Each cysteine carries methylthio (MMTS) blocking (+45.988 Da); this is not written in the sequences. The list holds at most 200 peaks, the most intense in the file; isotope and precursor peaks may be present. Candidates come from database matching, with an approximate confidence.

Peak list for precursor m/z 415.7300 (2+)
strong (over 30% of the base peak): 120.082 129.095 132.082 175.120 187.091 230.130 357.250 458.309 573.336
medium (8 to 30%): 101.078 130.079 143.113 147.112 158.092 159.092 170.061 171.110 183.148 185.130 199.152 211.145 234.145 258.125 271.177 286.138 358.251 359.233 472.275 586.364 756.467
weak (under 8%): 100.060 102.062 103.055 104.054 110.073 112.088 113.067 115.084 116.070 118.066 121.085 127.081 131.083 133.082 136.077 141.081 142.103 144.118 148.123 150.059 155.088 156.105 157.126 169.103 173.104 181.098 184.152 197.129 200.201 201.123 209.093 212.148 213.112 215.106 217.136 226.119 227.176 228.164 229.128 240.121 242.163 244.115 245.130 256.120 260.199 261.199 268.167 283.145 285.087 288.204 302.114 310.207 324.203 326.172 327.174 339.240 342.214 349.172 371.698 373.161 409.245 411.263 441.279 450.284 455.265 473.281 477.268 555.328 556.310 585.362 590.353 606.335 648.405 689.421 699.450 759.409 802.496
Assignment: AWDVALR
Confidence: 0.99
Modified residues: none; Elemental formula: C38H59N11O10; Theoretical neutral mass: 829.4446 Da; Mass error: +1.0 ppm; Backbone bonds with an ion: 6 of 6; Source protein: peptidylprolyl isomerase (KY290_023267, A0ABQ7V8F1); Neutral mass: 829.445 Da; Order taken from the database: none
Ions assigned:
112.088 Imm-R-NH3
158.092 y1-NH3
159.092 Imm-W
175.120 y1
230.130 a2
258.125 b2
271.177 y2-NH3
286.138 DVA internal
288.204 y2
342.214 y3-NH3
359.233 y3
371.698 y6-NH3²⁺
441.279 y4-NH3
458.309 y4
555.328 y5-H2O
556.310 y5-NH3
573.336 y5
759.409 y6
Probably mixed in: FPTPLVIKDSK/3 at m/z 415.58, with y1 147.112, y2 234.145, b2 245.130, y3 349.172, y4 477.268, y5 590.353, y6 689.421

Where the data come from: Origin (species): Solanum tuberosum. The study compares tuber proteomes of potato cultivars and diploid Solanum hybrid clones that are highly resistant or susceptible to the soft-rot bacterium Dickeya solani. Tubers were wounded and inoculated with bacteria, mock-inoculated with water, or left intact, and sampled 8 hours later for label-free proteomics. Proteins were subjected to digestion with trypsin. What were the spectra measured on? Q Exactive.